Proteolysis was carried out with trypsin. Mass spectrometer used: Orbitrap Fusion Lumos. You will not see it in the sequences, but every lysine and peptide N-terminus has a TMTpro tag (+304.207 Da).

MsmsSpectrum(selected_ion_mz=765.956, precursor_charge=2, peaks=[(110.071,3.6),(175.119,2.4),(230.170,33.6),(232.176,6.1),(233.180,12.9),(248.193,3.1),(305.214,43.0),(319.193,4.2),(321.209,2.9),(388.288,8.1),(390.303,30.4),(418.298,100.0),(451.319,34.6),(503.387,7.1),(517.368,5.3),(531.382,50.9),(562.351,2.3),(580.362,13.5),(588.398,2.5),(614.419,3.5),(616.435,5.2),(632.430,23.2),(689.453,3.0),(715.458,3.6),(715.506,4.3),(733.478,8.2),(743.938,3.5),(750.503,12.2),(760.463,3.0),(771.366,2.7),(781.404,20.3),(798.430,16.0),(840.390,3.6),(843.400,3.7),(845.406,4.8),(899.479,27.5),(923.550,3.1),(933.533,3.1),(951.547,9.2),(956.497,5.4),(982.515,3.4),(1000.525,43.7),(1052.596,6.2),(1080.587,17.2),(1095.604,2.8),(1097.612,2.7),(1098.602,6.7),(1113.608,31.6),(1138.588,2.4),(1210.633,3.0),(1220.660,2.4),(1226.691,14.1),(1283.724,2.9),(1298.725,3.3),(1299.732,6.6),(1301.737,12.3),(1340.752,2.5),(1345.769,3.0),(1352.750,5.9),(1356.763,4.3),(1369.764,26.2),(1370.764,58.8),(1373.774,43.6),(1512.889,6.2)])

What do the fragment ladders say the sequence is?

With a charge of 2+, the precursor at m/z 765.956 amounts to 1529.897 Da as a neutral molecule.

Starting from water plus a proton (19.018), the y series reads from the C-terminus:
y1 451.319: +432.301 = K(+304.21)
y2 580.362: +129.043 = E
y(n) 798.430: +218.068 = maybe A + M(+15.99), or M + S; order not shown
y(n) 899.479: +101.049 = T
y(n) 1000.525: +101.046 = T
y(n) 1113.608: +113.083 = L/I
The last y ion falls 417.30 short of MH+, which corresponds to L/I with the terminal +304.21

b series, read from the N-terminus, starting from a proton (1.007):
b1 418.298: +417.291 = L/I with the terminal +304.21
b2 531.382: +113.084 = L/I
b3 632.430: +101.048 = T
b4 733.478: +101.048 = T
b(n) 951.547: +218.069 = maybe A + M(+15.99), or M + S; order not shown
b(n) 1080.587: +129.040 = E
Between the last b ion and the whole peptide (MH+ - H2O): 432.31 = K(+304.21)

These steps get as far as LLTT(218.069 Da)EK, leaving the gaps open. L stands for leucine or isoleucine, which have the same mass.

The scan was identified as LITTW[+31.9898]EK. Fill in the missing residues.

- W[+31.9898]: calculated 218.069, observed 218.069
Calculated mass 1529.895 Da; observed 1529.897 Da.

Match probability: 90%
Annotated peaks: 418.30: b1, 531.38: b2, 1000.53: y5, 305.21: whole tag, 451.32: y1, 1113.61: y6, 390.30: a1, 899.48: y4, 632.43: b3, 781.40: y3-NH3, 1080.59: b6, 798.43: y3, 580.36: y2, 951.55: b5, 733.48: b4, 503.39: a2, 1052.60: a6, 614.42: b3-H2O, 982.52: y5-H2O, 933.53: b5-H2O, 923.55: a5, 1095.60: y6-H2O, 562.35: y2-H2O